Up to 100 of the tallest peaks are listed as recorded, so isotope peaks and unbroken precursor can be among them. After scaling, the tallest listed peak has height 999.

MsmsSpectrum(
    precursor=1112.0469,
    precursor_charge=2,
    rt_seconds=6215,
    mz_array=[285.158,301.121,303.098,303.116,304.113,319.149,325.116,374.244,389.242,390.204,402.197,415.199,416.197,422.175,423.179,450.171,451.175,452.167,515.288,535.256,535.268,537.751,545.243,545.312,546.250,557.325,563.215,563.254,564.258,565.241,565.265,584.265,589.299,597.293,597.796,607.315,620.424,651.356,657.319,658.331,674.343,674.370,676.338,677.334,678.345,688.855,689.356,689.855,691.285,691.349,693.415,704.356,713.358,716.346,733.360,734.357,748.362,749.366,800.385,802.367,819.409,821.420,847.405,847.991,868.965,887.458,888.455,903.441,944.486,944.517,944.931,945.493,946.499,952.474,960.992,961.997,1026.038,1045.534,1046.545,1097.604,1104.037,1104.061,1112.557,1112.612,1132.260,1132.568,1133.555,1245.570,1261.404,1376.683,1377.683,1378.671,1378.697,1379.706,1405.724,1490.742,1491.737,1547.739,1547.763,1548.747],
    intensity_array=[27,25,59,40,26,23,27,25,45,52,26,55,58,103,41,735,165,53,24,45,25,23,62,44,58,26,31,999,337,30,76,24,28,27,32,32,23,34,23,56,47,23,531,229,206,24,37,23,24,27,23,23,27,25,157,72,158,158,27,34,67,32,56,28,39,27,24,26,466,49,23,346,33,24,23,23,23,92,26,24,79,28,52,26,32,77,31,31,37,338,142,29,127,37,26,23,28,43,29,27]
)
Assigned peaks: 563.254 b4 | 450.171 b3 | 676.338 b5 | 944.486 y8 | 945.493 y8 13C | 1376.683 y12 | 564.258 b4 13C | 451.175 b3 13C | 748.362 y6 | 733.360 b6 | 1377.683 y12 13C | 1378.697 y12 13C2 | 422.175 a3 | 1045.534 y9 | 1132.568 y10 | 565.265 b4 13C2 | 734.357 b6 13C | 819.409 a7 | 545.243 b4-H2O | 303.098 b2 | 416.197 internal-QC[Propionamide]L | 658.331 b5-H2O | 847.405 b7 | 390.204 internal-EFL | 535.256 a4 | 389.242 y3 | 423.179 a3 13C | 689.356 y12^2+ 13C | 1379.706 y12 13C3 | 946.499 y8 13C2 | 1547.763 y14 | 1491.737 y13 13C | 285.158 internal-LGN | 691.349 y5 | 887.458 y16^2+ | 1046.545 y9 13C | 374.244 internal-FLL | 688.855 y12^2+ | 952.474 y17-NH3^2+ | 689.855 y12^2+ 13C2 | 960.992 y17^2+ | 1490.742 y13
Possible identities: {"[Acetyl]-MEFLLGNPFSTPVGQC[Propionamide]LEK": "99%"}
Mods: acetylation on the N-terminus and propionamide on C16; Molecular formula: C100H155N23O30S2; Theoretical neutral mass: 2222.0752 Da; Precursor mass error: +1.8 ppm; Share of listed intensity explained: 72%; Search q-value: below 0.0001

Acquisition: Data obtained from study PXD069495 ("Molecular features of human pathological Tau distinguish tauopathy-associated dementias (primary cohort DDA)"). The biological material was derived from Homo sapiens. The sample: material: cerebral cortex; clinical group: chronic traumatic encephalopathy; extract: sarkosyl-insoluble fraction. Enzyme: trypsin. The experiment used timsTOF Pro as its mass spectrometer.